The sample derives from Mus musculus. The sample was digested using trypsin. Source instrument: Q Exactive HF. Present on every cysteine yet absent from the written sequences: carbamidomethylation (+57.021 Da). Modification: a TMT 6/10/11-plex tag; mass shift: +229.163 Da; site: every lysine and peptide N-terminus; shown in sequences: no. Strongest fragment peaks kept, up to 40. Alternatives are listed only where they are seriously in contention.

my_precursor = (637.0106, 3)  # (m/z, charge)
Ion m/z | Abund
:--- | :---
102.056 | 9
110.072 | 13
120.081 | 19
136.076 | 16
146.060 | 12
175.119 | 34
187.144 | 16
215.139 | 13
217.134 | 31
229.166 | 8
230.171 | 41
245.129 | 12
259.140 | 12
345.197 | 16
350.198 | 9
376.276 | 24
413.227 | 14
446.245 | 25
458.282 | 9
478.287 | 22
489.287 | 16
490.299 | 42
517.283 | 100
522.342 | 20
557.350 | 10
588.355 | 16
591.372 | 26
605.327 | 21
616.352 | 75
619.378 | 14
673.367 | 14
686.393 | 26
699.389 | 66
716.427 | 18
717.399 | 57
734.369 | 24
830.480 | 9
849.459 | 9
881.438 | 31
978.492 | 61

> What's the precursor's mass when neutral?
With 1.00728 as the proton mass, (m/z − 1.00728) × 3 = 1908.010 Da.

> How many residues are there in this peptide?
15 amino acid residues.

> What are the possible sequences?
1. DTAVTLTPFEDTLTR [99%]

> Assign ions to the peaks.
175.119 y1
490.299 y4
605.327 y5
734.369 y6
881.438 y7
978.492 y8
345.197 b1
446.245 b2
517.283 b3
616.352 b4
717.399 b5
830.480 b6
259.140 y2-17
699.389 b5-18
489.287 a3
588.355 a4
187.144 int. TL-28
215.139 int. TL
217.134 int. PF-28
245.129 int. PF
102.056 Imm-E
120.081 Imm-F
230.171 tag ion
Further peaks fit a co-eluting peptide: VEVEYETLPGWK, 3+, precursor 636.69. Ions: y1 376.276, b2 458.282, b3 557.350, y3 619.378, b4 686.393, y4 716.427, b5 849.459